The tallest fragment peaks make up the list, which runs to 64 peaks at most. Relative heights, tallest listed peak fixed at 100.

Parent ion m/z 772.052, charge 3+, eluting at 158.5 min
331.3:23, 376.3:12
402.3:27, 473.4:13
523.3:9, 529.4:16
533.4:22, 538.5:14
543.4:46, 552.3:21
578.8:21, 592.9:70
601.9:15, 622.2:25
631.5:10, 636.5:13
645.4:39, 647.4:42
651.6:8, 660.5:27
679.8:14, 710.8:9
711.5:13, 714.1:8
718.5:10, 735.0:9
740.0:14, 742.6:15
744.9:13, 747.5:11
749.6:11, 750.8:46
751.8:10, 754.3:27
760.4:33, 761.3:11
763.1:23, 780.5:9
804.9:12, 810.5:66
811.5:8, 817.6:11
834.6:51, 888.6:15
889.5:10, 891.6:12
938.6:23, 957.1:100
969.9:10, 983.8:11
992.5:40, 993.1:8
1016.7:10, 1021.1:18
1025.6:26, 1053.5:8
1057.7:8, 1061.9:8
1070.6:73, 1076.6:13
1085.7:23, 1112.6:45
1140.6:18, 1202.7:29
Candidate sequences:
1. [TMT6plex]-LEGMLS[Formyl]QSVSSQYNMAGVR (prob. 0.85)
2. none of these (prob. 0.15)
PTMs: a TMT 6/10/11-plex tag on the N-terminus and formylation on S6
Chemical formula: C94[13C]4H161N26[15N]O33S2
Calculated mass: 2313.1296 Da
Matched intensity: 61%
Backbone bonds with an ion: 14 of 18
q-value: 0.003
Protein: Methylosome subunit pICln (CLNS1A, P54105)
Protein positions: 188-206
Precursor neutral mass: 2313.134 Da
Peaks accounted for: 957.1 b15^2, 1070.6 b18^2, 592.9 b9-18^2, 810.5 y7, 834.6 b13^2, 1112.6 y10, 647.4 y6, 992.5 b16^2, 645.4 b10^2, 1202.7 b9, 660.5 b4, 402.3 y4, 1025.6 y9, 1085.7 b8-18, 938.6 y8, 331.3 y3, 533.4 y5, 1021.1 b17^2, 529.4 b3, 601.9 b9^2, 888.6 b6, 636.5 b10-18^2, 891.6 b14^2, 889.5 b6 13C, 1016.7 b7, 714.1 y13^2, 1061.9 b18-18^2, 811.5 y7 13C

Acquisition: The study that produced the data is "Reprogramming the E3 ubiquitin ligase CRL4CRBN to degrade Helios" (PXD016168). The sample comes from Homo sapiens. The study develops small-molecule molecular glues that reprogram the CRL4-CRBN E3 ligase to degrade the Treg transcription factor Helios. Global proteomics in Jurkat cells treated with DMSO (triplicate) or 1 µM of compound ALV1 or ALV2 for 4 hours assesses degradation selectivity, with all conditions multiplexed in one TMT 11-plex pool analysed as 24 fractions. Sample conditions: run type: fraction series; strain: Jurkat; material: cells; health: T-cell acute lymphoblastic leukemia cell line; time: 4 hours; tmt channels: vehicle (DMSO) x3, ALV1 1 µM, ALV2 1 µM; fraction: 18. Digestion enzyme: trypsin. Spectra were recorded on Orbitrap Fusion Lumos using CID fragmentation. Fragment tolerance: 0.5 m/z.